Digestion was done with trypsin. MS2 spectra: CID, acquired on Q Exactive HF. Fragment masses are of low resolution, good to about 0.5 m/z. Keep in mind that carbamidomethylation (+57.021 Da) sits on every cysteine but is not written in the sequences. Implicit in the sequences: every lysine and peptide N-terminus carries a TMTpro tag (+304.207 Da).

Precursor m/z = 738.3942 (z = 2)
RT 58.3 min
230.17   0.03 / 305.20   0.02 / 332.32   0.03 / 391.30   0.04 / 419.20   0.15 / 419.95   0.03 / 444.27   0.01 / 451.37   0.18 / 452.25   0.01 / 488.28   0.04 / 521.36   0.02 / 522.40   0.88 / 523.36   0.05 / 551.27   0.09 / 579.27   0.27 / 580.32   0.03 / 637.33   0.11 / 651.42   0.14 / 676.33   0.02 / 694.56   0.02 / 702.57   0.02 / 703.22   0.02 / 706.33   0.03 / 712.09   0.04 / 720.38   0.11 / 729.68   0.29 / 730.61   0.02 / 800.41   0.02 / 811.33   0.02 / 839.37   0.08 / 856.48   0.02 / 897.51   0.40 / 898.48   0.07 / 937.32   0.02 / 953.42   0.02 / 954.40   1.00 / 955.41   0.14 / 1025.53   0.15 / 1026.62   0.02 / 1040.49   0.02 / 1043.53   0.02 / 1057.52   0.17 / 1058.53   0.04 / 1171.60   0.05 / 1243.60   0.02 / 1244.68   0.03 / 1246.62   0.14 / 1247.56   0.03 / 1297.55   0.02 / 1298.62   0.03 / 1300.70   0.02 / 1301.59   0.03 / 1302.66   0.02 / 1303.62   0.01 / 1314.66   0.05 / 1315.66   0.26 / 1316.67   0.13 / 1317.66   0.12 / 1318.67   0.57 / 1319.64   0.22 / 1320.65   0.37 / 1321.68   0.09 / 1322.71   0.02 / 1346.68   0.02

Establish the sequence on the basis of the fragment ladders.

The precursor ion at m/z 738.3942 carries charge 2+, so its neutral mass is 1474.774 Da.

y series, C-terminal residue first, counted from water plus a proton (19.018):
y1 451.37: +432.35 = K(+304.21)
y2 522.40: +71.03 = A
y3 637.33: +114.93 = D
y4 800.41: +163.08 = Y
y5 897.51: +97.10 = P
y6 1057.52: +160.01 = C(+57.02)
Taking the last y ion from MH+ leaves 418.26 = N with the terminal +304.21

The b ions, taken from the N-terminus, build up from a proton (1.007):
b1 419.20: +418.19 = N with the terminal +304.21
b2 579.27: +160.07 = C(+57.02)
b3 676.33: +97.06 = P
b4 839.37: +163.04 = Y
b5 954.40: +115.03 = D
b6 1025.53: +71.13 = A
(MH+ - H2O) less the final b ion: 432.24 = K(+304.21)

With a calculated mass of 1474.774 Da, NCPYDAK is the matched peptide.

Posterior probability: 99%
Annotated peaks:
391.30	a1
419.20	b1
451.37	y1
452.25	y1 iso1
522.40	y2
523.36	y2 iso1
551.27	a2
579.27	b2
580.32	b2 iso1
637.33	y3
676.33	b3
729.68	p-H2O++
800.41	y4
839.37	b4
897.51	y5
898.48	y5 iso1
937.32	b5-NH3
954.40	b5
955.41	b5 iso1
1025.53	b6
1026.62	b6 iso1
1040.49	y6-NH3
1057.52	y6
1058.53	y6 iso1